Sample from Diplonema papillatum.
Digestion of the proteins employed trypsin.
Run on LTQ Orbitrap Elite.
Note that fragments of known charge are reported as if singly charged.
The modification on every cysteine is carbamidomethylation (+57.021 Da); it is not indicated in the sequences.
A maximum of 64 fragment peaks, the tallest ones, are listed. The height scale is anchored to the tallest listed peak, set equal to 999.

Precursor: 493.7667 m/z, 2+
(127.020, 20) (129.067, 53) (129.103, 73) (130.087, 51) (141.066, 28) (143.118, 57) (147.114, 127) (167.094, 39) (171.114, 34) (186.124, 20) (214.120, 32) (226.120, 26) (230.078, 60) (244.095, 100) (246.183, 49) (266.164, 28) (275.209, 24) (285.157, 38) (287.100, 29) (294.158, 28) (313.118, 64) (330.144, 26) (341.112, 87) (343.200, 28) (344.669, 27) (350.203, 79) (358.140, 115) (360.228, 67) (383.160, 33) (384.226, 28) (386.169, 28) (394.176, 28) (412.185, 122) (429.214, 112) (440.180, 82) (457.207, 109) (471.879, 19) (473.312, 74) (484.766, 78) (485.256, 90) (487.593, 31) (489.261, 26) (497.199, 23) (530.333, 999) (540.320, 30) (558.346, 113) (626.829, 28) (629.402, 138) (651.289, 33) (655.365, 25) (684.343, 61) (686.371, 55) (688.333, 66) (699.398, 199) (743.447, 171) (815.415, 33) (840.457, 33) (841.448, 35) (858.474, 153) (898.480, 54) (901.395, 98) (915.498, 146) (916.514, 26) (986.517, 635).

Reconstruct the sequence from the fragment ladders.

The neutral mass of the precursor (m/z 493.7667, 2+) is 985.519 Da.

y-ion ladder, read starting at the C-terminus, from H2O plus a proton (19.018):
y1 147.114: +128.096 = K
y2 246.183: +99.069 = V
y3 360.228: +114.045 = N
y4 473.312: +113.084 = L/I
y5 530.333: +57.021 = G
y6 629.402: +99.069 = V
y7 743.447: +114.045 = N
y8 858.474: +115.027 = D
y9 915.498: +57.024 = G
From the end of the y ladder to the whole peptide (MH+): 71.03 = A

Series: b; read from: N-terminus; start: a proton (1.007):
b ion 129.067: +128.060 = a gap, perhaps Q, or A + G
b ion 244.095: +115.028 = D
b ion 358.140: +114.045 = N
b ion 457.207: +99.067 = V

The peptide matched here is AGDNVGLNVK; its mass is calculated as 985.519 Da. The steps do not tell L from I, so the letters chosen there are not shown by the ladders.

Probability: 99%
Peak labels: y5 at 530.333, y7 at 743.447, y8 at 858.474, y9 at 915.498, y6 at 629.402, y1 at 147.114, b4 at 358.140, a5 at 429.214, b5 at 457.207, b3 at 244.095, p-NH3++ at 485.256, b4-NH3 at 341.112, b5-NH3 at 440.180, p-H2O++ at 484.766, y4 at 473.312, y1-H2O at 129.103, y3 at 360.228, int DN at 230.078, int GL-CO at 143.118, b2 at 129.067, y1-NH3 at 130.087, y2 at 246.183, int GLN at 285.157, y8-NH3 at 841.448, int GL at 171.114, y8-H2O at 840.457, int NV at 214.120, int GDN at 287.100, int NVGL at 384.226, y3-NH3 at 343.200, int GDNV at 386.169, a4 at 330.144, b6-NH3 at 497.199, int NV-CO at 186.124